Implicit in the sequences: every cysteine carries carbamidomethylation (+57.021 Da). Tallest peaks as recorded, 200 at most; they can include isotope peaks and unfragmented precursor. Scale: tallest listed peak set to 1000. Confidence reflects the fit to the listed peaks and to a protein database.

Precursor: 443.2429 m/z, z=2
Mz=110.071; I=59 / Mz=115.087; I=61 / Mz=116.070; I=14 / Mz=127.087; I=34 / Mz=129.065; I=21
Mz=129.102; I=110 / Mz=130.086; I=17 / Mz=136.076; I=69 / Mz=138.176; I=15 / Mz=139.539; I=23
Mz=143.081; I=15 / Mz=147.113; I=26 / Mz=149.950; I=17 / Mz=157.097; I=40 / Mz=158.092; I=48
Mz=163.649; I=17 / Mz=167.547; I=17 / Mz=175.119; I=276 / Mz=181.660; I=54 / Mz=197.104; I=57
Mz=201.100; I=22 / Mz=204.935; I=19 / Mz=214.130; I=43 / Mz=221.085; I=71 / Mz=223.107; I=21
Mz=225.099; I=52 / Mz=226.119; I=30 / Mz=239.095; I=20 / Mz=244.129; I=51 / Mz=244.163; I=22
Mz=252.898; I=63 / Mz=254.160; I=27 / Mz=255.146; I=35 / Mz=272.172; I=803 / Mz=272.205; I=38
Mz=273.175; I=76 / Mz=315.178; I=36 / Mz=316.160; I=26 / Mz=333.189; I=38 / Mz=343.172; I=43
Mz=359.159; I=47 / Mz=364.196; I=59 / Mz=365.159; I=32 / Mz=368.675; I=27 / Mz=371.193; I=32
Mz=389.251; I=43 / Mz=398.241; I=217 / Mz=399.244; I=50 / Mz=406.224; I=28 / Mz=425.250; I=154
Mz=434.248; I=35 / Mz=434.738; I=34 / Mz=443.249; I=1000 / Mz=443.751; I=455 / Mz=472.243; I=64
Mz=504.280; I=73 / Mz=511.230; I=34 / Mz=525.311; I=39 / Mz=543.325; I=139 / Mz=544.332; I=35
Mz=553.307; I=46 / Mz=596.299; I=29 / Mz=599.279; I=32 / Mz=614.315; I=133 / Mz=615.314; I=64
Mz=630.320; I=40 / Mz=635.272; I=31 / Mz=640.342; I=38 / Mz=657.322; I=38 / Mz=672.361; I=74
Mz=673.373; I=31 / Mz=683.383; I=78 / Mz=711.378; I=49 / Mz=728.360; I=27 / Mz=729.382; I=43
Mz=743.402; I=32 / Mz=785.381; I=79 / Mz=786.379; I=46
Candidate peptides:
#1 AALDKDPR (prob. 98%)
PTMs: none | Calculated monoisotopic mass: 884.4716 Da | Precursor error: -0.4 ppm | Share of listed intensity explained: 30% | Taxon: Mycobacterium tuberculosis | Neutral mass: 884.471 Da | Stretches of unproven order: K5-D6
Fragment assignments: y2 = 272.172 | y1 = 175.119 | b6 = 614.315 | y2 iso1 = 273.175 | LDKD internal = 472.243 | b6 iso1 = 615.314 | a2 = 115.087 | y1-NH3 = 158.092 | DKD internal = 359.159 | y5 = 630.320 | y2-NH3 = 255.146 | b4 = 371.193 | y6 = 743.402 | b6-H2O = 596.299 | y2-H2O = 254.160 | b2 = 143.081
Further peaks fit a co-eluting peptide: GREPISAR [z=2] - b2 = 214.130 | y3 = 333.189 | b3 = 343.172 | y5 = 543.325 | b5 = 553.307 | b6 = 640.342 | b7 = 711.378

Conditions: Species sampled: Mycobacterium tuberculosis H37Rv. For digestion, trypsin was used. Instrument = Orbitrap Eclipse.